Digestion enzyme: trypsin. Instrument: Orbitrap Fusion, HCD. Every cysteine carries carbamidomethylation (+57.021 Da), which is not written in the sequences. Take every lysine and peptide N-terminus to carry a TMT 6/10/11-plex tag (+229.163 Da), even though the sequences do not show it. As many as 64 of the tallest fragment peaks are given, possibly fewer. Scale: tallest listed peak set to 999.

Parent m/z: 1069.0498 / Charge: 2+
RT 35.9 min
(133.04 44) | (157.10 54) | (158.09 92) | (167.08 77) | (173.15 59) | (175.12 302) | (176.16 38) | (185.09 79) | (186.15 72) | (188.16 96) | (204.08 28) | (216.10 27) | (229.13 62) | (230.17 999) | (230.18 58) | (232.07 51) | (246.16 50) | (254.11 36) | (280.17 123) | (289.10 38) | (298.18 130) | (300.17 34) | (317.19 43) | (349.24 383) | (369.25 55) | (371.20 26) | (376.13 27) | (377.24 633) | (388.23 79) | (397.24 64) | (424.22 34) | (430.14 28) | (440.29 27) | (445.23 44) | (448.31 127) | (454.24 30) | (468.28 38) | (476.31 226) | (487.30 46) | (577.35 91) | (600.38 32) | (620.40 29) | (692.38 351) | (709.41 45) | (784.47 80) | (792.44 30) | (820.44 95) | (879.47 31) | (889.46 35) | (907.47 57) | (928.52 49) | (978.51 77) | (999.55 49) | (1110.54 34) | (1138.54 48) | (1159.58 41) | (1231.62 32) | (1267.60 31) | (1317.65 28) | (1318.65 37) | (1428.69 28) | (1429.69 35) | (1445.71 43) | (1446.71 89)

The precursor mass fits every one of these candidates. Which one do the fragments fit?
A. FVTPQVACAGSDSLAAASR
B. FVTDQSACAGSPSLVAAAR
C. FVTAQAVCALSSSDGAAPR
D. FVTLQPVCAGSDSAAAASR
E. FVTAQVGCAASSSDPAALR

Choice B, FVTDQSACAGSPSLVAAAR.

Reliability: firm, 99%
Explained peaks:
cleaved tag	230.17
b1	377.24
a1	349.24
b4	692.38
y1	175.12
b2	476.31
internal PSL	298.18
a2	448.31
internal PSL-H2O	280.17
b5	820.44
y1-NH3	158.09
b3	577.35
y8	784.47
y4	388.23
internal SP	185.09
b7	978.51
internal SP-H2O	167.08
internal PSLV	397.24
y2-NH3	229.13
b6	907.47
internal SP-CO	157.10
internal AC	232.07
y2	246.16
y10	928.52
y11	999.55
b8	1138.54
y5	487.30
imm. C(cam)	133.04
y15	1445.71
y3	317.19
y12	1159.58
internal PSLVA	468.28
internal CAG	289.10
y14 M+1	1318.65
b6-H2O	889.46
y15-NH3 M+1	1429.69
a8	1110.54
y3-NH3	300.17
y6	600.38
a6	879.47
a5	792.44
internal AC-CO	204.08
y14	1317.65
y15-NH3	1428.69
internal QS	216.10
internal CAGS	376.13
y4-NH3	371.20